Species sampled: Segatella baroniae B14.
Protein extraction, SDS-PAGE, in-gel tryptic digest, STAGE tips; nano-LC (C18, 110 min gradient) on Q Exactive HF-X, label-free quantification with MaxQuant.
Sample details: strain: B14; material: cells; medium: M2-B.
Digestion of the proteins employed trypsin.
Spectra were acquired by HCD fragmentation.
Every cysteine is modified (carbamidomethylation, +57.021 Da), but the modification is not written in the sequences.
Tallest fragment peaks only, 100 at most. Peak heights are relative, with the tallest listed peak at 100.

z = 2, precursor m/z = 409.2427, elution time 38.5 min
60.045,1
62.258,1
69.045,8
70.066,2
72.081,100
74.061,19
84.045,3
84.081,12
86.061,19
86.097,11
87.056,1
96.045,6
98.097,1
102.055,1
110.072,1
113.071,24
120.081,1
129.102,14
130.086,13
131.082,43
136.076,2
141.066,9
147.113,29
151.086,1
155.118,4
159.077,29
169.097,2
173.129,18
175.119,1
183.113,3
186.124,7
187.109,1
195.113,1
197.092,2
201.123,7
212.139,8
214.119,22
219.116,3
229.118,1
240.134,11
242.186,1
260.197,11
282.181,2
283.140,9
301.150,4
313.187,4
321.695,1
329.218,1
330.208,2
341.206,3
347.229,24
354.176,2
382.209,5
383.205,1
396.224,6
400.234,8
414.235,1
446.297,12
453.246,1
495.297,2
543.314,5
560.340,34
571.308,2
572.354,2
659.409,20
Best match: GTVNVSIK
How sure: very strong
Modified residues: none | Calculated mass: 816.4705 Da | Mass error: +0.4 ppm | Explained intensity: 81% | Backbone bonds with an ion: 6 of 7 | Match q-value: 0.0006 | Source protein: Glycosyl hydrolase, family 2 (PBR_0787, D8E0G2) | Residues: 749-756 | Measured neutral mass: 816.471 Da | Stretches of unproven order: G1-T2
Fragment matches:
mz,ion
60.045,imm. S
72.081,imm. V
74.061,imm. T
84.081,imm. K-NH3
86.097,imm. L/I
87.056,imm. N
129.102,y1-H2O
130.086,y1-NH3
131.082,a2
141.066,b2-H2O
147.113,y1
159.077,b2
169.097,int(VS-H2O)
173.129,int(TV-CO)
183.113,int(TV-H2O)
186.124,int(VN-CO)
187.109,int(VS)
201.123,int(TV)
214.119,int(VN)
240.134,b3-H2O
242.186,y2-H2O
260.197,y2
283.140,int(NVS-H2O)
301.150,int(NVS)
313.187,int(VNV)
321.695,y6-NH3 2+
329.218,y3-H2O
330.208,y6 2+
347.229,y3
354.176,b4-H2O
400.234,parent-H2O 2+
414.235,int(TVNV)
446.297,y4
453.246,b5-H2O
543.314,y5-NH3
560.340,y5
659.409,y6